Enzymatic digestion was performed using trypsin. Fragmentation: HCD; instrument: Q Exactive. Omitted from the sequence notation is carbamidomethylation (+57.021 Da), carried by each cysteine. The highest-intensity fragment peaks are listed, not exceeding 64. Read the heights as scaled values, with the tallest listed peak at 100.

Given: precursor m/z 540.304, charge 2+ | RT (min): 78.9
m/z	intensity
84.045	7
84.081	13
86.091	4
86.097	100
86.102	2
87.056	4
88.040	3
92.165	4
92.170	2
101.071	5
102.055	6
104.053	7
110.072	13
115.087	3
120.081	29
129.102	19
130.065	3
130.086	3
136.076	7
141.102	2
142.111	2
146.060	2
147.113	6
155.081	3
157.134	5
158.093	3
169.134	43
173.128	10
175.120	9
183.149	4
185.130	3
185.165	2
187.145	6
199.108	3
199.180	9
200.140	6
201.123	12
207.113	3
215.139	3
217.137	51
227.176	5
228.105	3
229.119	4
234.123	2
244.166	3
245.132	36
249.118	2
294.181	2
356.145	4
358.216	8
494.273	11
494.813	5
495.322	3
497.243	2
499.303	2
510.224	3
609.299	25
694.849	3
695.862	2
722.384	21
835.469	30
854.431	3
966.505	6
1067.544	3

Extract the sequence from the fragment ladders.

The neutral mass is 1078.593 Da for the 2+ precursor at m/z 540.304.

Starting from water plus a proton (19.018), the y series reads from the C-terminus:
y1 175.120: +156.102 = R
y? 494.273: +319.153 = perhaps R + Y (order unknown)
y? 609.299: +115.026 = D
y? 722.384: +113.085 = L/I
y? 835.469: +113.085 = L/I
y? 966.505: +131.036 = M
The gap from the last y ion to the whole peptide (MH+) is 113.10, which corresponds to L/I

The b ions, taken from the N-terminus, build up from a proton (1.007):
b2 245.132: +244.125 = perhaps F + P, or L/I + M (order unknown)
b3 358.216: +113.084 = L/I

So far the sequence reads LMLLD[319.153]R, with masses in place of the unread parts. Any L could be I.

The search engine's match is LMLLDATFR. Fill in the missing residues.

ATF accounts for the 319.153 gap (calc. 319.153).
The peptide's calculated mass is 1078.585 Da.

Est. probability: 0.99
Annotation:
m/z 86.097: L/I immonium
m/z 88.040: D immonium
m/z 104.053: M immonium
m/z 120.081: F immonium
m/z 158.093: y1-17
m/z 175.120: y1
m/z 199.180: int LL-28
m/z 201.123: int LD-28
m/z 217.137: a2
m/z 227.176: int LL
m/z 229.119: int LD
m/z 245.132: b2
m/z 358.216: b3
m/z 494.273: y4
m/z 609.299: y5
m/z 722.384: y6
m/z 835.469: y7
m/z 966.505: y8